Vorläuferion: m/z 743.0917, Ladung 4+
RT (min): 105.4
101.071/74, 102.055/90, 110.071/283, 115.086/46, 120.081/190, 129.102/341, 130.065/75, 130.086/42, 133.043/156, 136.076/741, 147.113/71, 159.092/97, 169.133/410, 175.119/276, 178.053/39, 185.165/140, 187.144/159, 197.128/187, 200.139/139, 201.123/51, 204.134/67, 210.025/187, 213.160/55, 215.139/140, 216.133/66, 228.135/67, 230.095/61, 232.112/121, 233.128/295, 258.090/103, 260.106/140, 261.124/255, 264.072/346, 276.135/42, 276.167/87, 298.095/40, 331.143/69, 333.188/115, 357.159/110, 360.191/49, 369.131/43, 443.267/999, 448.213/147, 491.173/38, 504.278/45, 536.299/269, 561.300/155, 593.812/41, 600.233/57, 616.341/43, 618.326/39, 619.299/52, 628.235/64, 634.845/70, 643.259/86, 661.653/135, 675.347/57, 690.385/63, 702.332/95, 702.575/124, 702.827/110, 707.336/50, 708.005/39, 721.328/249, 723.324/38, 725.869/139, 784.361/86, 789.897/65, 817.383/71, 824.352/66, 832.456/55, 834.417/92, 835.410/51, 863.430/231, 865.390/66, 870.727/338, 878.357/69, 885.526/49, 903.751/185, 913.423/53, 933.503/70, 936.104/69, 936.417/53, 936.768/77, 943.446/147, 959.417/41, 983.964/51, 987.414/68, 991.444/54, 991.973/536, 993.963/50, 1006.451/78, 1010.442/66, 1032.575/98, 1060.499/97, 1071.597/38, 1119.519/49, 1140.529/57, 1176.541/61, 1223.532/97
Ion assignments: 175.119: y1 +R, 616.341: y5, 885.526: y7 +LR, 443.267: y7(2+), 1071.597: y9 +AD, 536.299: y9(2+), 593.812: y10(2+) +D, 675.347: y11(2+) +Y, 725.869: y12(2+) +T, 789.897: y13(2+) +Q, 863.430: y14(2+) +F, 943.446: y15(2+) +C(cam), 991.973: y16(2+) +P, 661.653: y16(3+), 1060.499: y17(2+) +H, 707.336: y17(3+), 784.361: y19(3+) +AC(cam), 817.383: y20(3+) +V, 870.727: y21(3+) +C(cam), 903.751: y22(3+) +V, 936.104: y23(3+) +P, 702.332: y23(4+), 261.124: b2 +YP, 360.191: b3 +V, 987.414: b8, 233.128: a2, 959.417: a8, 169.133: int PV-28, 197.128: int PV, 230.095: int PC(cam)-28, 232.112: int VC(cam)-28, 258.090: int PC(cam), 260.106: int VC(cam), 276.135: int FQ, 298.095: int C(cam)H, 331.143: int C(cam)VA, 357.159: int PVC(cam), 369.131: int AC(cam)H, 491.173: int C(cam)VAC(cam), 101.071: immonium Q, 102.055: immonium E, 110.071: immonium H, 120.081: immonium F, 133.043: immonium C(cam), 136.076: immonium Y
Possible sequences:
  YPVC(cam)VAC(cam)HPC(cam)FQTYDADLREQALR (confidence 99%)
Bonds covered: 17 of 23

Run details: Species of origin: Homo sapiens. Protease for the digest: trypsin. Fragment ions were generated by HCD.